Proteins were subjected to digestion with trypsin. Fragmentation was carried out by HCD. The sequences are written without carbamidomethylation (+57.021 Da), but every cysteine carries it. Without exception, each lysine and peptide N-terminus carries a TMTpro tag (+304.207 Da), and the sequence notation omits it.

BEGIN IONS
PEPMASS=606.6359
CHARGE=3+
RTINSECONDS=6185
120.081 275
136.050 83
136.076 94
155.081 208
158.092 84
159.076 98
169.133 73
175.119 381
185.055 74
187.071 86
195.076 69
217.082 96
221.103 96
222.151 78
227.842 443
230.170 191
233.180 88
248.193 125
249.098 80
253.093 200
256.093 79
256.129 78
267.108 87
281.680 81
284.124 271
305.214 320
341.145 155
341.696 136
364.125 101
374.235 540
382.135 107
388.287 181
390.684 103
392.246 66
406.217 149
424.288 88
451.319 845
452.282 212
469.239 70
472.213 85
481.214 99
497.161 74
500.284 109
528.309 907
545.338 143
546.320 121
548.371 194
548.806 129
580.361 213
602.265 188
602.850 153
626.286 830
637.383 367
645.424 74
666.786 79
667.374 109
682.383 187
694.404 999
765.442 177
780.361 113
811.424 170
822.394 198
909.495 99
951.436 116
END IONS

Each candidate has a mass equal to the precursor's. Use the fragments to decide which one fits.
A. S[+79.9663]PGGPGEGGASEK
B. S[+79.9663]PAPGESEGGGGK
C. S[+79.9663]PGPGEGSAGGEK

Selected: C, S[+79.9663]PGPGEGSAGGEK. Counting the matched b and y ions gives 5 for A, 2 for B and 9 for C.

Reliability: 99%
Assigned peaks:
- 451.319: y1
- 580.361: y2
- 637.383: y3
- 694.404: y4
- 765.442: y5
- 909.495: y7
- 472.213: b1
- 626.286: b3
- 780.361: b5
- 281.680: y2-H2O++
- 528.309: b3-H3PO4
- 682.383: b5-H3PO4
- 811.424: b6-H3PO4
- 155.081: internal-PG
- 159.076: internal-SA
- 187.071: internal-GE
- 284.124: internal-PGE
- 341.145: internal-GPGE
- 305.214: intact tag